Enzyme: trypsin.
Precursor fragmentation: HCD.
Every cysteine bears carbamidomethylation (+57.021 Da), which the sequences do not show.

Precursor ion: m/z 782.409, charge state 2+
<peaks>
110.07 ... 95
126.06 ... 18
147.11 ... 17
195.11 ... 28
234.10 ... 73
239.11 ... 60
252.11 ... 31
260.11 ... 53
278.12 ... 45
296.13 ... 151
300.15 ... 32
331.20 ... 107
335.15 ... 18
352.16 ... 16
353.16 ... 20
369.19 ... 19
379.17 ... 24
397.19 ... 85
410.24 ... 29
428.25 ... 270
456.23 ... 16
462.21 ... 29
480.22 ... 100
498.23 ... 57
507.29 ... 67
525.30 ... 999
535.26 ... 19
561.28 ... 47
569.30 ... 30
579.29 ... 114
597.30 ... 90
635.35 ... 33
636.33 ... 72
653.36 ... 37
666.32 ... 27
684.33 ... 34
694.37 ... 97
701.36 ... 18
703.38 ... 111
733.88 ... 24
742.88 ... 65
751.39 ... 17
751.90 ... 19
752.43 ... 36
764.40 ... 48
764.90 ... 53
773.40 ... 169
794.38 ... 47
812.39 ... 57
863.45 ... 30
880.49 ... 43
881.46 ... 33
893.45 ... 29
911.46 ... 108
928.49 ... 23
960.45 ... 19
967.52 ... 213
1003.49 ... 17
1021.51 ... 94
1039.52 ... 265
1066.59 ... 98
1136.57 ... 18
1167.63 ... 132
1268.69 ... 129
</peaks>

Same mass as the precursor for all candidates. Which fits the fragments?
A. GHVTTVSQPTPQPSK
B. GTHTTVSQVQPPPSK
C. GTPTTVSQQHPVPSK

B: GTHTTVSQVQPPPSK. Ion types: b and y; matched: 2 for A, 22 for B and 3 for C.

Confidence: 0.99
Matched peaks:
  110.07 imm(H)
  147.11 y1
  195.11 internal PP
  239.11 internal TH
  278.12 b3-H2O
  296.13 b3
  331.20 y3
  369.19 a4
  379.17 b4-H2O
  397.19 b4
  410.24 y4-H2O
  428.25 y4
  456.23 b9 2+
  480.22 b5-H2O
  498.23 b5
  507.29 y5-H2O
  525.30 y5
  569.30 a6
  579.29 b6-H2O
  597.30 b6
  635.35 y6-H2O
  636.33 y6-NH3
  653.36 y6
  666.32 b7-H2O
  684.33 b7
  694.37 y13-H2O 2+
  703.38 y13 2+
  752.43 y7
  773.40 parent-H2O 2+
  794.38 b8-H2O
  812.39 b8
  880.49 y8
  893.45 b9-H2O
  911.46 b9
  967.52 y9
  1021.51 b10-H2O
  1039.52 b10
  1066.59 y10
  1136.57 b11
  1167.63 y11
  1268.69 y12